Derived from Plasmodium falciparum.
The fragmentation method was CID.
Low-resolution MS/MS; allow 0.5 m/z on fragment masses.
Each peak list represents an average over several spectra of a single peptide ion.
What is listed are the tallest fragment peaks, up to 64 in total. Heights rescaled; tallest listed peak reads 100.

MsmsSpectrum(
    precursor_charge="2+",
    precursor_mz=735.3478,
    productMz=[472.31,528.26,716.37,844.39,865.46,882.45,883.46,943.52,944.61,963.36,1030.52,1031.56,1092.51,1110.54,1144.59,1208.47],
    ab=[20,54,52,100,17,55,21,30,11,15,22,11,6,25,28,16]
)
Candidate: S(ph)ASNSVQIIEVDK
Conf.: good, 90%
Alternative assignments: SAS(ph)NSVQIIEVDK - speculative, 5%
The fragments leave the site open.
Chemical formula: C58H101N16O26P
Monoisotopic mass: 1468.6811 Da
Explained intensity: 97%
Cleavages seen: 6 of 12
Peak assignments, assuming the first:
| m/z | ion |
|---|---|
| 472.31 | y8^2 |
| 528.26 | b6-H3PO4 |
| 716.37 | y6 |
| 844.39 | y7 |
| 882.45 | b9-H3PO4 |
| 883.46 | b9-H3PO4 13C |
| 943.52 | y8 |
| 944.61 | y8 13C |
| 963.36 | b9-NH3 |
| 1030.52 | y9 |
| 1031.56 | y9 13C |
| 1092.51 | b10-NH3 |
| 1110.54 | b11-H3PO4 |
| 1144.59 | y10 |
| 1208.47 | b11 |